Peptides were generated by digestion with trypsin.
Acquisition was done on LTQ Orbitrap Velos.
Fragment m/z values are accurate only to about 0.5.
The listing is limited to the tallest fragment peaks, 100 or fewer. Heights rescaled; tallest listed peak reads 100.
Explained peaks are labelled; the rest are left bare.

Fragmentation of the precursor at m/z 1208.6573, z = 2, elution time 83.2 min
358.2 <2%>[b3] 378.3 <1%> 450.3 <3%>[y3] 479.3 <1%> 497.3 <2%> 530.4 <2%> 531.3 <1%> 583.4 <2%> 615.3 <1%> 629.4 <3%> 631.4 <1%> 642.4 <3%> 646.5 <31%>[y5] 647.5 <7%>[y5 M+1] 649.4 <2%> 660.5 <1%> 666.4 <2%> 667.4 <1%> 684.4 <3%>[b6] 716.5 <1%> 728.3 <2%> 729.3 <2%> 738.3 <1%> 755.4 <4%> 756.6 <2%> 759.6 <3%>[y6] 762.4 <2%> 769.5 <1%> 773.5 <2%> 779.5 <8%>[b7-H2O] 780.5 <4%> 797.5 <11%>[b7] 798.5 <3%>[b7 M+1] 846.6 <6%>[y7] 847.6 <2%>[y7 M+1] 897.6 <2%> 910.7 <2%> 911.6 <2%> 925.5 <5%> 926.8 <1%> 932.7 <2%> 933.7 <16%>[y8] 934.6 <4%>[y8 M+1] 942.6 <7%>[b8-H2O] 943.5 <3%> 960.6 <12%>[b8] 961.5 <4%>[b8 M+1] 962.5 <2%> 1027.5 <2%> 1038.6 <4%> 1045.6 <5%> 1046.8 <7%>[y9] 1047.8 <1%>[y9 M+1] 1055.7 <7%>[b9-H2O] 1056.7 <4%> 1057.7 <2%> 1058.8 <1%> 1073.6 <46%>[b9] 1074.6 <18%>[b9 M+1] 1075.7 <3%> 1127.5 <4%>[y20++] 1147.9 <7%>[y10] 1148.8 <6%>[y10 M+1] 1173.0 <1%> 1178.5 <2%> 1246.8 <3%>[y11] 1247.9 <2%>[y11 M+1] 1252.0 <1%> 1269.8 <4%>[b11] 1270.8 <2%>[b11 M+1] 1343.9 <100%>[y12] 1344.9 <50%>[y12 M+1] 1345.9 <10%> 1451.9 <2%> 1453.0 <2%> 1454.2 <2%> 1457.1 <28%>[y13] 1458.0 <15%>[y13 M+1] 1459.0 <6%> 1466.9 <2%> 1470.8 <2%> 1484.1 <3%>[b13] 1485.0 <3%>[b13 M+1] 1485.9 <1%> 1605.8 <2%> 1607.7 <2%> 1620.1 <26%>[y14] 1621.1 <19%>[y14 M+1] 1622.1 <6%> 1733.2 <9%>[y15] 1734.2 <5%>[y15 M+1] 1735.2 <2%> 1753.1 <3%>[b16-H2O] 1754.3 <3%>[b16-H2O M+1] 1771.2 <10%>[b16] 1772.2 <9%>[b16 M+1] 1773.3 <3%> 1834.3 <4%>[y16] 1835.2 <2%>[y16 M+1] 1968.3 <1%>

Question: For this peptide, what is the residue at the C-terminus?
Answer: It is arginine (R).

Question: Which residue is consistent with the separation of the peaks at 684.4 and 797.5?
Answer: The two peaks differ by 113.1; this matches leucine or isoleucine (L/I), residue mass 113.1.

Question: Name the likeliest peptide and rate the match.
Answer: YHGPQTLYLPVTLSSIPVFQR
Conf.: almost certain
Alternatives: nothing close

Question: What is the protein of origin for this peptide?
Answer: Neutral alpha-glucosidase AB (JEQ12_011139, A0A835ZMS9), residues 807 to 827 (other genes whose proteins hold it: 1).